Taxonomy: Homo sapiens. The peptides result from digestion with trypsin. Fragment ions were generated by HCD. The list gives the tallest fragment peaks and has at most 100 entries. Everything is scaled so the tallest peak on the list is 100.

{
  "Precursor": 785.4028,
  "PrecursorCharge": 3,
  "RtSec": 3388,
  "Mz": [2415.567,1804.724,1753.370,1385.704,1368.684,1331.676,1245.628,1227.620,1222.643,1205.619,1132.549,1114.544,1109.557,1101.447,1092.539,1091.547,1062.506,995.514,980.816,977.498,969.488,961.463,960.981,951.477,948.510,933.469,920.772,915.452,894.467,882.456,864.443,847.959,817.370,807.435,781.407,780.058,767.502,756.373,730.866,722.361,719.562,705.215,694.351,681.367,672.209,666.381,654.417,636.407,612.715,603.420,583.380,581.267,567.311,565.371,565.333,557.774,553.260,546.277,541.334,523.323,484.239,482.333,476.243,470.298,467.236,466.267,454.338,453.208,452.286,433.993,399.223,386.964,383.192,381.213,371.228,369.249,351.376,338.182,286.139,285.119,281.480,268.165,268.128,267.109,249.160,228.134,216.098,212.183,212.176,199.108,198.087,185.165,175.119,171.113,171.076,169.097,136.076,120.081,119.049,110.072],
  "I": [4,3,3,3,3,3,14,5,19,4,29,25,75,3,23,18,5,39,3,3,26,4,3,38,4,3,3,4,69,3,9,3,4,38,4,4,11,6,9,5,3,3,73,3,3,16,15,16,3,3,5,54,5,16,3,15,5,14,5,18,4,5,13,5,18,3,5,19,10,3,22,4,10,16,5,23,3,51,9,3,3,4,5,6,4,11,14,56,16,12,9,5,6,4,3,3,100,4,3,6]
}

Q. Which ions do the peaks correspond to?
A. {"y1+ +R": 175.119, "y2+ +Y": 338.182, "y3+ +D": 453.208, "y4+ +Q": 581.267, "y5+ +I": 694.351, "y6+ +L": 807.435, "y7+ +S": 894.467, "y8+ +T": 995.514, "y9+ +N": 1109.557, "y10+ +I": 1222.643, "y11+ +Y": 1385.704, "b2+ +TP": 199.108, "b3+ +S": 286.139, "b4+ +L": 399.223, "b6+ +PA": 567.311, "b7+ +V": 666.381, "b8+ +D": 781.407, "b9+ +T": 882.456, "b10+ +S": 969.488, "b11+ +Y": 1132.549, "b12+ +I": 1245.628, "y8-H2O+": 977.498, "y9-H2O+": 1091.547, "y9-NH3+": 1092.539, "y9-H2O++": 546.277, "y10-NH3+": 1205.619, "y11-NH3+": 1368.684, "b3-H2O+": 268.128, "b4-H2O+": 381.213, "b9-H2O+": 864.443, "b10-H2O+": 951.477, "b11-H2O+": 1114.544, "b12-H2O+": 1227.620, "a2+": 171.113, "a4+": 371.228, "PA internal": 169.097, "NT-H2O internal": 198.087, "NT internal": 216.098, "IN internal": 228.134, "PAV internal": 268.165, "PAVD internal": 383.192, "PSLPA internal": 466.267, "PAVDT internal": 484.239, "PSLPAV internal": 565.333, "immonium Y": 136.076}

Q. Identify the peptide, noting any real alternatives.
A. TPSLPAVDTSYINTSLIQDYR
Est. probability: 0.99

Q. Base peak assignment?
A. The annotation at m/z 136.076 is immonium Y, which stands for the immonium ion of tyrosine.